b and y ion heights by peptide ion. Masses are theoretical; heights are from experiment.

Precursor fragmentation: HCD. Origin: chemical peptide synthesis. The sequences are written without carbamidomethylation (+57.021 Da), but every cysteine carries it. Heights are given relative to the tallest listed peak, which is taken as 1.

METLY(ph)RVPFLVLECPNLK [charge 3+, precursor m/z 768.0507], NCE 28
[
1. 147.113 0.08 y(1)
2. 261.090 0.32 b(2)
3. 362.138 0.05 b(3)
4. 437.229 0.09 y(7)^2+
5. 471.293 0.30 y(4)
6. 487.214 0.19 b(7)^2+
7. 609.275 0.27 b(9)^2+
8. 631.323 0.40 y(5)
9. 665.817 0.22 b(10)^2+
10. 715.351 0.09 b(11)^2+
11. 760.366 0.67 y(6)
12. 873.450 1.00 y(7)
13. 914.465 0.19 y(14)^2+
14. 971.007 0.20 y(15)^2+
15. 972.518 0.66 y(8)
16. 973.421 0.25 b(7)
17. 1021.531 0.78 y(16)^2+
18. 1085.602 0.23 y(9)
19. 1086.052 0.08 y(17)^2+
20. 1217.542 0.17 b(9)
21. 1329.724 0.08 y(11)
22. 1330.626 0.25 b(10)
23. 1429.695 0.06 b(11)
]

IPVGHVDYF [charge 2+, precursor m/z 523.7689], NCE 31
[
1. 166.086 0.56 y(1)
2. 211.144 0.16 b(2)
3. 329.150 0.28 y(2)
4. 359.698 0.17 b(7)^2+
5. 441.229 0.03 b(8)^2+
6. 467.227 1.00 y(8)^2+
7. 504.293 0.08 b(5)
8. 603.361 0.07 b(6)
9. 680.304 0.04 y(5)
10. 718.388 0.32 b(7)
11. 737.325 0.14 y(6)
12. 836.394 0.21 y(7)
13. 881.452 0.16 b(8)
14. 933.446 0.54 y(8)
]

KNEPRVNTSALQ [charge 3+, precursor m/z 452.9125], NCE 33
[
1. 147.076 1.00 y(1)
2. 260.160 0.09 y(2)
3. 372.188 0.03 b(3)
4. 419.730 0.03 b(7)^2+
5. 470.254 0.06 b(8)^2+
6. 513.770 0.24 b(9)^2+
7. 549.289 0.49 b(10)^2+
8. 605.831 0.07 b(11)^2+
9. 838.453 0.01 b(7)
10. 1026.533 0.02 b(9)
11. 1097.570 0.13 b(10)
]

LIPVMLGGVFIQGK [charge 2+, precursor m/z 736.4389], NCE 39
[
1. 147.113 0.11 y(1)
2. 204.134 0.47 y(2)
3. 227.175 0.32 b(2)
4. 324.228 0.03 b(3)
5. 332.193 0.90 y(3)
6. 445.277 0.54 y(4)
7. 592.345 0.60 y(5)
8. 691.414 0.10 y(6)
9. 748.435 0.23 y(7)
10. 805.457 1.00 y(8)
11. 918.541 0.66 y(9)
12. 1049.581 0.75 y(10)
13. 1148.650 0.15 y(11)
14. 1245.702 0.10 y(12)
]

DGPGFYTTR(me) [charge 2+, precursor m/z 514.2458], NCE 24
[
1. 173.056 0.01 b(2)
2. 189.135 0.01 y(1)
3. 270.108 0.02 b(3)
4. 290.182 0.02 y(2)
5. 327.130 0.05 b(4)
6. 391.230 0.12 y(3)
7. 428.222 1.00 y(7)^2+
8. 456.732 0.08 y(8)^2+
9. 474.198 0.10 b(5)
10. 554.293 0.47 y(4)
11. 637.262 0.02 b(6)
12. 701.362 0.16 y(5)
13. 758.383 0.16 y(6)
14. 855.436 0.03 y(7)
]

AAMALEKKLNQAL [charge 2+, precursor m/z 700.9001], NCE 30
[
1. 132.102 0.13 y(1)
2. 143.081 0.26 b(2)
3. 203.139 0.09 y(2)
4. 274.122 1.00 b(3)
5. 331.198 0.13 y(3)
6. 345.159 0.87 b(4)
7. 445.241 0.26 y(4)
8. 458.243 0.22 b(5)
9. 528.824 0.13 y(9)^2+
10. 535.805 0.04 b(10)^2+
11. 558.325 0.04 y(5)
12. 564.343 0.35 y(10)^2+
13. 587.286 0.17 b(6)
14. 599.834 0.17 b(11)^2+
15. 629.863 0.65 y(11)^2+
16. 635.353 0.35 b(12)^2+
17. 665.382 0.26 y(12)^2+
18. 686.420 0.26 y(6)
19. 814.515 0.43 y(7)
20. 843.476 0.13 b(8)
21. 943.557 0.48 y(8)
22. 956.560 0.22 b(9)
23. 1056.641 0.39 y(9)
24. 1070.603 0.09 b(10)
25. 1127.678 0.30 y(10)
]

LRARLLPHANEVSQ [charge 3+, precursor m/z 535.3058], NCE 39
[
1. 147.076 0.12 y(1)
2. 234.108 0.09 y(2)
3. 249.169 0.03 b(4)^2+
4. 270.192 0.04 b(2)
5. 362.253 0.07 b(6)^2+
6. 410.779 0.15 b(7)^2+
7. 479.309 0.62 b(8)^2+
8. 497.331 0.02 b(4)
9. 514.827 0.28 b(9)^2+
10. 571.849 0.63 b(10)^2+
11. 610.415 0.01 b(5)
12. 636.370 1.00 b(11)^2+
13. 685.904 0.08 b(12)^2+
14. 723.499 0.05 b(6)
15. 729.420 0.04 b(13)^2+
16. 820.552 0.02 b(7)
]

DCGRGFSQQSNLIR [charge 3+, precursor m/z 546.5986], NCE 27
[
1. 175.119 0.19 y(1)
2. 276.065 0.19 b(2)
3. 288.203 0.20 y(2)
4. 347.142 0.05 b(6)^2+
5. 365.714 0.04 y(6)^2+
6. 390.658 0.14 b(7)^2+
7. 401.287 0.19 y(3)
8. 429.743 0.01 y(7)^2+
9. 454.688 0.15 b(8)^2+
10. 489.187 0.03 b(4)
11. 515.330 0.32 y(4)
12. 518.717 0.12 b(9)^2+
13. 562.233 0.04 b(10)^2+
14. 602.362 1.00 y(5)
15. 653.355 0.01 y(11)^2+
16. 681.865 0.47 y(12)^2+
17. 693.277 0.30 b(6)
18. 730.421 0.51 y(6)
19. 761.881 0.03 y(13)^2+
20. 780.309 0.23 b(7)
21. 858.479 0.04 y(7)
22. 908.368 0.26 b(8)
23. 945.511 0.03 y(8)
24. 1036.427 0.03 b(9)
25. 1237.501 0.01 b(11)
]

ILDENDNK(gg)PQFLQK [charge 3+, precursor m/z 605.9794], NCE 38
[
1. 147.113 0.17 y(1)
2. 227.175 0.13 b(2)
3. 275.171 0.19 y(2)
4. 342.202 0.05 b(3)
5. 380.721 0.05 y(6)^2+
6. 388.255 0.22 y(3)
7. 471.245 0.01 b(4)
8. 501.790 0.01 y(7)^2+
9. 535.324 0.30 y(4)
10. 585.288 0.01 b(5)
11. 616.325 0.03 y(9)^2+
12. 663.382 0.07 y(5)
13. 673.347 0.01 y(10)^2+
14. 700.315 0.02 b(6)
15. 760.435 1.00 y(6)
16. 1002.573 0.06 y(7)
17. 1056.496 0.01 b(8)
18. 1116.616 0.03 y(8)
19. 1231.643 0.03 y(9)
20. 1345.686 0.01 y(10)
]

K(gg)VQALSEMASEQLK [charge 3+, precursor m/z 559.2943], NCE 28
[
1. 147.113 0.13 y(1)
2. 260.197 0.09 y(2)
3. 327.700 0.06 b(5)^2+
4. 342.214 0.04 b(2)
5. 371.216 0.07 b(6)^2+
6. 388.255 0.08 y(3)
7. 403.707 0.07 y(7)^2+
8. 435.738 0.13 b(7)^2+
9. 470.272 0.07 b(3)
10. 517.298 0.15 y(4)
11. 541.309 0.45 b(4)
12. 604.330 0.80 y(5)
13. 654.393 0.37 b(5)
14. 675.367 1.00 y(6)
15. 741.425 0.17 b(6)
16. 806.408 0.62 y(7)
17. 870.468 0.57 b(7)
18. 935.450 0.17 y(8)
19. 1001.508 0.06 b(8)
20. 1022.482 0.25 y(9)
]

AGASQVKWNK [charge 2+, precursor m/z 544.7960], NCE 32
[
1. 129.066 0.94 b(2)
2. 147.113 0.58 y(1)
3. 200.103 0.59 b(3)
4. 261.156 0.66 y(2)
5. 287.135 0.35 b(4)
6. 401.732 0.08 y(6)^2+
7. 415.194 0.23 b(5)
8. 445.248 0.91 y(7)^2+
9. 447.235 1.00 y(3)
10. 480.767 0.53 y(8)^2+
11. 509.277 0.84 y(9)^2+
12. 514.262 0.24 b(6)
13. 575.330 0.98 y(4)
14. 642.357 0.07 b(7)
15. 674.398 0.89 y(5)
16. 802.457 0.39 y(6)
17. 828.436 0.19 b(8)
18. 889.489 0.78 y(7)
19. 942.479 0.18 b(9)
20. 960.526 0.25 y(8)
21. 1017.548 0.11 y(9)
]

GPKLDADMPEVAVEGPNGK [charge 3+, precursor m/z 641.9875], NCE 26
[
1. 147.113 0.02 y(1)
2. 204.134 0.07 y(2)
3. 350.685 0.03 y(7)^2+
4. 396.261 0.02 b(4)
5. 415.230 0.19 y(4)
6. 435.738 0.03 y(9)^2+
7. 463.226 0.10 b(9)^2+
8. 472.251 0.67 y(5)
9. 511.287 0.03 b(5)
10. 527.747 0.24 b(10)^2+
11. 548.785 0.67 y(11)^2+
12. 577.282 0.27 b(11)^2+
13. 582.325 0.06 b(6)
14. 601.294 0.71 y(6)
15. 612.800 0.25 b(12)^2+
16. 614.306 0.05 y(12)^2+
17. 662.334 0.06 b(13)^2+
18. 697.352 0.35 b(7)
19. 700.362 0.65 y(7)
20. 726.856 0.03 b(14)^2+
21. 755.366 0.02 b(15)^2+
22. 771.400 0.82 y(8)
23. 828.392 1.00 b(8)
24. 860.914 0.05 b(17)^2+
25. 870.468 0.36 y(9)
26. 999.511 0.17 y(10)
27. 1054.487 0.41 b(10)
28. 1096.563 0.19 y(11)
29. 1153.556 0.05 b(11)
30. 1224.593 0.11 b(12)
]

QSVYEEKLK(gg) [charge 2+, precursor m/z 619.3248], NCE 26
[
1. 216.098 0.25 b(2)
2. 261.156 0.41 y(1)
3. 315.166 0.23 b(3)
4. 374.240 0.18 y(2)
5. 462.245 0.21 y(6)^2+
6. 502.335 0.21 y(3)
7. 511.779 0.06 y(7)^2+
8. 555.295 0.07 y(8)^2+
9. 631.377 0.52 y(4)
10. 760.420 0.62 y(5)
11. 923.483 1.00 y(6)
12. 977.494 0.11 b(8)
13. 1022.552 0.35 y(7)
]

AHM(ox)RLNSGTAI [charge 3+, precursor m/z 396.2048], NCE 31
[
1. 132.102 1.00 y(1)
2. 203.139 0.18 y(2)
3. 209.103 0.54 b(2)
4. 356.139 0.03 b(3)
5. 370.187 0.20 b(6)^2+
6. 413.703 0.16 b(7)^2+
7. 442.214 0.54 b(8)^2+
8. 492.738 0.58 b(9)^2+
9. 528.256 0.08 b(10)^2+
10. 625.324 0.03 b(5)
11. 739.367 0.06 b(6)
12. 883.420 0.14 b(8)
13. 984.468 0.06 b(9)
]